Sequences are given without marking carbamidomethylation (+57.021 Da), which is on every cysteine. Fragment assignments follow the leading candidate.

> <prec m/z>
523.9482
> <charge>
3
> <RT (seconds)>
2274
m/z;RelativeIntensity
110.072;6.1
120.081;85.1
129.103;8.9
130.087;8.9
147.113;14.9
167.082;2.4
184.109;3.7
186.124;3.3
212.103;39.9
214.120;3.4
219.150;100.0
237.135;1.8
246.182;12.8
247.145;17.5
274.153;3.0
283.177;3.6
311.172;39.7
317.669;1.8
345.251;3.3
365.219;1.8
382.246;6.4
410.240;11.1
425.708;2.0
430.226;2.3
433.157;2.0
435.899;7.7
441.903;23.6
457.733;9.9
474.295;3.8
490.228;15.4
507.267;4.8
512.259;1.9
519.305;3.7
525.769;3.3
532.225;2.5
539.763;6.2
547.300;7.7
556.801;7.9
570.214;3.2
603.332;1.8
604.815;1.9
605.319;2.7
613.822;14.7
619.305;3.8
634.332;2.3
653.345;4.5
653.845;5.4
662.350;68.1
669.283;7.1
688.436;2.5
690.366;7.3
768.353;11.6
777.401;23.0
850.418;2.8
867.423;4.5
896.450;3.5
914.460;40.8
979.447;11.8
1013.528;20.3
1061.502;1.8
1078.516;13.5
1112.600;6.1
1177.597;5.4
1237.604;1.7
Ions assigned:
  147.113 y1 +K
  246.182 y2 +V
  345.251 y3 +V
  474.295 y4 +E
  603.332 y5 +E
  690.366 y6 +S
  777.401 y7 +S
  914.460 y8 +H
  457.733 y8^2
  1013.528 y9 +V
  507.267 y9^2
  1112.600 y10 +V
  556.801 y10^2
  613.822 y11^2 +N
  662.350 y12^2 +P
  441.903 y12^3
  247.145 b2 +FV
  129.103 y1-H2O
  130.087 y1-NH3
  896.450 y8-H2O
  604.815 y11-H2O^2
  653.345 y12-H2O^2
  219.150 a2
  184.109 internal PN-CO
  186.124 internal NV-CO
  212.103 internal PN
  214.120 internal NV
  237.135 internal VH
  311.172 internal VPN
  410.240 internal VPNV
  433.157 internal SSEE
  547.300 internal PNVVH
  634.332 internal PNVVHS
  110.072 imm. H
  120.081 imm. F
  605.319 y11-H2O^2 isotope
  653.845 y12-H2O^2 isotope
Likeliest peptide: FVPNVVHSSEEVVK, confident, 99%
Modified residues: none; Elemental formula: C71H112N18O22; Cleavages seen: 12 of 13; Species: Homo sapiens

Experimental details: The sample was obtained from Homo sapiens. Fragmentation | HCD.